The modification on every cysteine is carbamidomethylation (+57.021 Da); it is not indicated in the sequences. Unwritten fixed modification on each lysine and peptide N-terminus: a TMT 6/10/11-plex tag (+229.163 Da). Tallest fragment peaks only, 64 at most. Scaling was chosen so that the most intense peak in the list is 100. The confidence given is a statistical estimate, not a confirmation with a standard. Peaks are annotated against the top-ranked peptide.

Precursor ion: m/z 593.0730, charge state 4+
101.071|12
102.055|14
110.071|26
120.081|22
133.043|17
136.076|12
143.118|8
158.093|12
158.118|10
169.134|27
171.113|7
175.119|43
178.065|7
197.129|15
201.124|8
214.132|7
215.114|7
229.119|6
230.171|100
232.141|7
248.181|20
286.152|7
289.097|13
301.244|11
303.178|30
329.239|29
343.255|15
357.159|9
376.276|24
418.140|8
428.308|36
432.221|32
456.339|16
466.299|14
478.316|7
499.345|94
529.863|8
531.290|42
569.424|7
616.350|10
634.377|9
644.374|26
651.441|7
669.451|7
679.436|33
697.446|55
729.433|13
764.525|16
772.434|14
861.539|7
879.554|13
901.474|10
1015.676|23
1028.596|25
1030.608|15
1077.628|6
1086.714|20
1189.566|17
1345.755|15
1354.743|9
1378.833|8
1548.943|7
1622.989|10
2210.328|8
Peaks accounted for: 101.07: imm Q; 102.06: imm E; 133.04: imm C(cam); 143.12: VA-CO internal; 158.09: y1-NH3; 169.13: PV-CO internal; 171.11: VA internal; 175.12: y1; 197.13: PV internal; 201.12: IS internal; 214.13: y2-H2O; 215.11: y2-NH3; 229.12: VE internal; 230.17: whole tag; 232.14: y2; 286.15: y3-NH3; 289.10: CQ internal; 301.24: a1; 303.18: y3; 329.24: b1; 357.16: PVC internal; 418.14: CQE internal; 428.31: b2; 432.22: y4; 499.35: b3; 531.29: y5; 644.37: y6; 669.45: a5; 679.44: b5-H2O; 697.45: b5; 772.43: y7; 879.55: b7-H2O; 901.47: y8; 1189.57: y10
Possible sequences:
#1 VVAPTISSPVCQEQLVEAGR - 99%
Modifications: only the fixed ones; Calculated monoisotopic mass: 2368.2623 Da; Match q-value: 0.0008; Precursor neutral mass: 2368.263 Da; Order not fixed by the main ion series: P4-T5, I6-V10, C11-Q12

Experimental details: The sample was obtained from Homo sapiens. Recorded for this sample: strain: iPSC line with NKX2-1 GFP and SFTPC tdTomato reporters; material: iPSC-derived alveolar epithelial type 2 cells; genotype: doxycycline-inducible KRAS G12D in AAVS1; extract: whole proteome; tmt mix: doxycycline vs vehicle. Proteins were subjected to digestion with trypsin. The measurements were made on Q Exactive HF-X. The software merged each recognised isotope cluster into one peak at charge 1.